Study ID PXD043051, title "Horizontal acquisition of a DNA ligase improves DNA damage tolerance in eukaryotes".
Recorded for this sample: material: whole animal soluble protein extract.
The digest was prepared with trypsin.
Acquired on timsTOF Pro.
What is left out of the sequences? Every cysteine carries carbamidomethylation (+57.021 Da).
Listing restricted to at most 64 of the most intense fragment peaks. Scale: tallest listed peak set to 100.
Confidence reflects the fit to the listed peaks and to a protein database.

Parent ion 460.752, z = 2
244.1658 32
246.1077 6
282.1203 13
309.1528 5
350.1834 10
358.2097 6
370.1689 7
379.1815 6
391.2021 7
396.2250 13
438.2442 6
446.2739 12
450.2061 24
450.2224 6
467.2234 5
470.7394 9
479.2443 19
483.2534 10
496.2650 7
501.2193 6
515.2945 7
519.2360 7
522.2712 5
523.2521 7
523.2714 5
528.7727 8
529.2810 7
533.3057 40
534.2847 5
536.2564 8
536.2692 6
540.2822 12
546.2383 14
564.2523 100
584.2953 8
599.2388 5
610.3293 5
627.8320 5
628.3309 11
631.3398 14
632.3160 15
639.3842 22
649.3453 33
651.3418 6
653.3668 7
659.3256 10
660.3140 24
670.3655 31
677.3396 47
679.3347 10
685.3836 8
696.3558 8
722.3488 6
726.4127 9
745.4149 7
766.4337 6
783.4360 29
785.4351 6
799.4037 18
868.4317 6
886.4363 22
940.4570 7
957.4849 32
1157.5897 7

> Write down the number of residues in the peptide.
Its length is 9 residues.

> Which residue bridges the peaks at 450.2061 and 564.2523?
The interval measures 114.0462 and matches asparagine (N), residue mass 114.0429.

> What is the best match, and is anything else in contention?
HGSPANLPK
ID confidence: 99%
Not ruled out: nothing close

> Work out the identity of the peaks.
y2: 244.1658
y6: 639.3842
y7: 726.4127
y8: 783.4360
b3: 282.1203
b5: 450.2061
b6: 564.2523
b7: 677.3396
b6-H2O: 546.2383
b7-H2O: 659.3256
b7-NH3: 660.3140
b8-NH3²⁺: 379.1815
a6: 536.2564
a7: 649.3453
PANL internal: 396.2250